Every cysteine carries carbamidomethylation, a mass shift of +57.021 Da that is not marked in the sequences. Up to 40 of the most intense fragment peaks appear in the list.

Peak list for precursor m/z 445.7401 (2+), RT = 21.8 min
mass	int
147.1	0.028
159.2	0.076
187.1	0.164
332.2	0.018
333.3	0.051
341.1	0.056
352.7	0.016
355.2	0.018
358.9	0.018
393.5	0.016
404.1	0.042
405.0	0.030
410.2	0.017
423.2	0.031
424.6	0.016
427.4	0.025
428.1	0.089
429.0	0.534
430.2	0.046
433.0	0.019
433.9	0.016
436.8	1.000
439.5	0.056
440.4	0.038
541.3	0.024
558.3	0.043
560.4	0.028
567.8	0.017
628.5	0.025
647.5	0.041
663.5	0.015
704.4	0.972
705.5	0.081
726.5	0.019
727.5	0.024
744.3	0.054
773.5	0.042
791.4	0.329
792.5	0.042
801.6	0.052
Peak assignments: 147.1 y1; 187.1 b2; 333.3 y2; 427.4 b5-18; 428.1 b5-17; 436.8 parent-18^2; 541.3 b6-17; 558.3 b6; 560.4 y4; 647.5 y5; 704.4 y6; 705.5 y6 M+1; 727.5 b7-17; 744.3 b7; 773.5 y7-18; 791.4 y7; 792.5 y7 M+1
Top candidate: VSGSNLWK, 99%
Monoisotopic mass: 889.4658 Da | Precursor error: -0.1 ppm | Intensity explained: 72% | Observed mass: 889.466 Da

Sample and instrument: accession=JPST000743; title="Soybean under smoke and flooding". Experimental condition: organism: Glycine max. The digest was prepared with trypsin. MS instrument: LTQ Orbitrap. Fragment tolerance: 0.5 m/z.